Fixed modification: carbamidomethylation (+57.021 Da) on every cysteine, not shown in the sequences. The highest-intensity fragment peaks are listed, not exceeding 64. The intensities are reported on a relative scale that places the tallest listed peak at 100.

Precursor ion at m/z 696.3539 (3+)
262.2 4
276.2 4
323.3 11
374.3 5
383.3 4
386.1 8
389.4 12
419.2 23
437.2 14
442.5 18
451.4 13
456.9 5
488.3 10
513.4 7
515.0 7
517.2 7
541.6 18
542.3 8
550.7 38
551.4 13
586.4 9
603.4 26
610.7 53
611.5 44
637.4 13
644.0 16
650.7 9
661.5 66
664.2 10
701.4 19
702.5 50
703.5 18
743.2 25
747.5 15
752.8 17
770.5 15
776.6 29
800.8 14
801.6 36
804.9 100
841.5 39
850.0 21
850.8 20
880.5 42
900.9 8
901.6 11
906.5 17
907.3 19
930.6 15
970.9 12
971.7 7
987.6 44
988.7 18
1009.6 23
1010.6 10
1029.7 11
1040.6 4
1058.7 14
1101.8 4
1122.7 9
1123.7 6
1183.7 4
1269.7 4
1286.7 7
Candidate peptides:
* QENSELSLQAGEVVDVIEK | 0.99
Modifications: none | Elemental formula: C88H147N23O35 | Calculated monoisotopic mass: 2086.0430 Da | Matched intensity: 38% | Cleavages seen: 12 of 18 | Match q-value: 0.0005
Explained peaks:
276.2 → y2
389.4 → y3
488.3 → y4
603.4 → y5
702.5 → y6
801.6 → y7
930.6 → y8
987.6 → y9
1058.7 → y10
650.7 → y12^2
701.4 → b6
901.6 → b8
451.4 → b8^2
1029.7 → b9
550.7 → b10^2
1286.7 → b12
644.0 → b12^2
743.2 → b14^2
800.8 → b15^2
586.4 → y5-17
1040.6 → y10-18
1269.7 → b12-17
906.5 → b17^2 or y17-18^2
703.5 → y6 M+1
988.7 → y9 M+1

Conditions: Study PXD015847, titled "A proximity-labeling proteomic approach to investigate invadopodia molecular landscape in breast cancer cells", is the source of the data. Organism: Homo sapiens. Sample details: strain: MDA-MB-231; material: cells; extract: avidin pulldown of biotinylated proteins. The sample was digested using trypsin. The measurements were made on LTQ Orbitrap Velos. Fragment tolerance: 0.5 m/z.